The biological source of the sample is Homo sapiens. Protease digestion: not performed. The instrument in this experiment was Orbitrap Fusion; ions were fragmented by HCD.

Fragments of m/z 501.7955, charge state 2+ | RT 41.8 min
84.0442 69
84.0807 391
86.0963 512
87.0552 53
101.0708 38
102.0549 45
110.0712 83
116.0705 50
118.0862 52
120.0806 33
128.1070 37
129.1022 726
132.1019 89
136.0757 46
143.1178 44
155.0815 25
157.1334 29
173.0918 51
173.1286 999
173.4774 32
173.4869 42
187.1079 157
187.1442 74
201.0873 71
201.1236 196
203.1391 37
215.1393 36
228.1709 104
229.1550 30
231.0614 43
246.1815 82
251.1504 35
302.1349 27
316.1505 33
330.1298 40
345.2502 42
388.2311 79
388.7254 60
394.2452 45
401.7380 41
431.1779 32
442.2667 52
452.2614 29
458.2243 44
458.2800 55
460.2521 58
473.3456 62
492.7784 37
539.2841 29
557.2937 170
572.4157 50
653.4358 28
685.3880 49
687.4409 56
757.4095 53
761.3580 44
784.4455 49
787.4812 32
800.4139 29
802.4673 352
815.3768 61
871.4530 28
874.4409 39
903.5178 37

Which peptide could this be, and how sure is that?
SLDDVKVKV, 99%

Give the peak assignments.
[(118.0862, "y1"), (246.1815, "y2"), (345.2502, "y3"), (473.3456, "y4"), (572.4157, "y5"), (687.4409, "y6"), (802.4673, "y7"), (401.7380, "y7++"), (458.2800, "y8++"), (201.1236, "b2"), (316.1505, "b3"), (431.1779, "b4"), (757.4095, "b7"), (228.1709, "y2-H2O"), (229.1550, "y2-NH3"), (173.1286, "a2"), (231.0614, "int(DD)"), (330.1298, "int(DDV)"), (442.2667, "int(DVKV)"), (458.2243, "int(DDVK)"), (84.0807, "imm K-NH3"), (86.0963, "imm L/I")]

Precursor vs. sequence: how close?
The calculated m/z equals 501.7951; accordingly, the error equals +0.7 ppm.

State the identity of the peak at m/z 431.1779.
At m/z 431.1779: b4, corresponding to the first 4 residues (SLDD), charge 1+.